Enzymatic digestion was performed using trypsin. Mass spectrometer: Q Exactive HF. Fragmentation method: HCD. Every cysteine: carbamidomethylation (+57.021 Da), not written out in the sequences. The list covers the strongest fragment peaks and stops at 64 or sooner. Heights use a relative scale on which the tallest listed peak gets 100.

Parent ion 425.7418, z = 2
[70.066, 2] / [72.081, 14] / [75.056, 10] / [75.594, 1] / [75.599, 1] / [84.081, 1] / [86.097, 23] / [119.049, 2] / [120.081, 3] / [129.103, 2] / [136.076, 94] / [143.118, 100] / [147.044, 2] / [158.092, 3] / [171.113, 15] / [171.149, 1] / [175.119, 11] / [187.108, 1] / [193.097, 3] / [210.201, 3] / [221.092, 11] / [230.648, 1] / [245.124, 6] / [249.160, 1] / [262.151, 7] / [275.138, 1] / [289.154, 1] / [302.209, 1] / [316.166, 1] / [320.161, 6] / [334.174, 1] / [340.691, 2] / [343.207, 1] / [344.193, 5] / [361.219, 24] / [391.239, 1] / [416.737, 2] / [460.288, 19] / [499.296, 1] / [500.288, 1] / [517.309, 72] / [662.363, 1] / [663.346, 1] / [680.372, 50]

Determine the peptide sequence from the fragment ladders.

The 2+ precursor at m/z 425.7418 corresponds to a neutral mass of 849.469 Da.

y ladder, starting at 19.018 for water plus a proton, read from the C-terminus:
y1 175.119: +156.101 = R
y2 262.151: +87.032 = S
y3 361.219: +99.068 = V
y4 460.288: +99.069 = V
y5 517.309: +57.021 = G
y6 680.372: +163.063 = Y
What remains between the final y ion and the whole peptide (MH+)? 170.10 = a gap, perhaps A + V, or G + L/I

Stepping through the b ions from the N-terminus, beginning from a proton (1.007):
b2 171.113: +170.106 = a gap, perhaps A + V, or G + L/I
b3 334.174: +163.061 = Y

Combined: [170.106]YGVVSR. These steps give only the mass of each gap.

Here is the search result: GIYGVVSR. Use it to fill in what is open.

Gap 170.106 -> GI (170.106)
The peptide's calculated mass is 849.471 Da.

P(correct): 0.99
Explained peaks: 175.119 = y(1); 262.151 = y(2); 361.219 = y(3); 460.288 = y(4); 230.648 = y(4)++; 517.309 = y(5); 680.372 = y(6); 340.691 = y(6)++; 171.113 = b(2); 334.174 = b(3); 158.092 = y(1)-NH3; 245.124 = y(2)-NH3; 343.207 = y(3)-H2O; 344.193 = y(3)-NH3; 499.296 = y(5)-H2O; 500.288 = y(5)-NH3; 662.363 = y(6)-H2O; 663.346 = y(6)-NH3; 316.166 = b(3)-H2O; 143.118 = a(2); 416.737 = precursor-H2O++; 187.108 = internal VS; 193.097 = internal YG-CO; 221.092 = internal YG; 320.161 = internal YGV; 72.081 = imm(V); 86.097 = imm(L/I); 136.076 = imm(Y)